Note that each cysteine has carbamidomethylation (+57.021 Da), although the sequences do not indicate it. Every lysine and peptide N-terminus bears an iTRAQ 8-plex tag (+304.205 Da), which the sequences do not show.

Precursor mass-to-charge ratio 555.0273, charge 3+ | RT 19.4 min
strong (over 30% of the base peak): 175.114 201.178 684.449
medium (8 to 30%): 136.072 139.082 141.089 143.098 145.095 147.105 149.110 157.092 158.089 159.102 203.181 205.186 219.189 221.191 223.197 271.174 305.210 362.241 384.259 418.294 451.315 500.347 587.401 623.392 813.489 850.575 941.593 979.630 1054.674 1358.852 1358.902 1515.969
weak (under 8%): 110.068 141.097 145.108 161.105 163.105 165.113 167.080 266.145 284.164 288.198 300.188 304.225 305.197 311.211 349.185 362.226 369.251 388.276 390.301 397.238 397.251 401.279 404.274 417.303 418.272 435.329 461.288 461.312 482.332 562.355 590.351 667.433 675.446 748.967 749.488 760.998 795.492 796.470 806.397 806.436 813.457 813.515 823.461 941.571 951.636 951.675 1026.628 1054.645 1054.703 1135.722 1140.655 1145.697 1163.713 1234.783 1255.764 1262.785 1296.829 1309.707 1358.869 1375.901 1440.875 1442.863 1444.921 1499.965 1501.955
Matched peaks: y2 288.198 | y3 401.279 | y4 500.347 | y6 684.449 | y7 813.489 | y8 2+ 623.392 | b1 418.294 | b3 979.630 | b5 1163.713 | b6 1262.785 | b7 1375.901 | y1-NH3 158.089 | y2-NH3 271.174 | y3-NH3 384.259 | y7-NH3 796.470 | b5-H2O 1145.697 | b7-NH3 1358.852 | a1 390.301 | a3 951.636 | a5 1135.722 | a6 1234.783 | internal SVL 300.188 | whole tag 305.210
Peptide call: LKEPSVLLR (prob. 0.99)
Formula: C62[13C]14H135N19[15N]2O19
Calculated mass: 1662.0653 Da
Precursor mass error: -3.2 ppm
Backbone bonds with an ion: 6 of 8
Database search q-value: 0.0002
Order taken from the database: P4-S5, L8-R9

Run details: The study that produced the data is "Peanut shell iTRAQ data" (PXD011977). The sample derives from Arachis hypogaea. Sample conditions: run type: fraction series; material: shell; extract: high-pH reversed-phase peptide fraction; itraq channels: mixed treatment conditions. The peptides come from proteins digested with trypsin. MS/MS acquired on TripleTOF 5600.